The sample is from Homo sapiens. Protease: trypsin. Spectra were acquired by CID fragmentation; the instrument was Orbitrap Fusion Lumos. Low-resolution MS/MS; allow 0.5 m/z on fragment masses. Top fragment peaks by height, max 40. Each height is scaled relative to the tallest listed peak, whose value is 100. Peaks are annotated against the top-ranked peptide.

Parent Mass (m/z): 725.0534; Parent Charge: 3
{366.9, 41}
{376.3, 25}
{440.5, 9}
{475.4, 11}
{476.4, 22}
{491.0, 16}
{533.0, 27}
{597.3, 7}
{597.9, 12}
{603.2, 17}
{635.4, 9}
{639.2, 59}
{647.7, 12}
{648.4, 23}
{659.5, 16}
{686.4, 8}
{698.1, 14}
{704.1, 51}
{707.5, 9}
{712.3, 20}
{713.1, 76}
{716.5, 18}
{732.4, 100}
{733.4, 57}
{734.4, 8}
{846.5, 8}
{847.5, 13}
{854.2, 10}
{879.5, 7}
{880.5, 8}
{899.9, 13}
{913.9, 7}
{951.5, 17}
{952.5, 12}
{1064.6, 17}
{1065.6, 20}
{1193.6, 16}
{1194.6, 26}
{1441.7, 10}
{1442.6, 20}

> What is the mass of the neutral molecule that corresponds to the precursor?
Result 2172.138 Da; calc: (m/z − 1.00728) × 3.

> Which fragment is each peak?
376.3: y1+
475.4: y2+
635.4: y3+
732.4: y4+
366.9: y4++
879.5: y5+
491.0: y6++
704.1: y10++
880.5: b5+
951.5: b6+
476.4: b6++
1064.6: b7+
533.0: b7++
1193.6: b8+
597.3: b8++
1441.7: b10+
712.3: b10-H2O++
647.7: b9++ or y9++
733.4: y4+ isotope
952.5: b6+ isotope

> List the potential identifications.
[TMT6plex]-EFLFNAIETM[Oxidation]PC[Carbamidomethyl]VK[TMT6plex]
Probability correct: 0.99

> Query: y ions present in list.
y1, y2, y3, y4, y5, y6 and y10.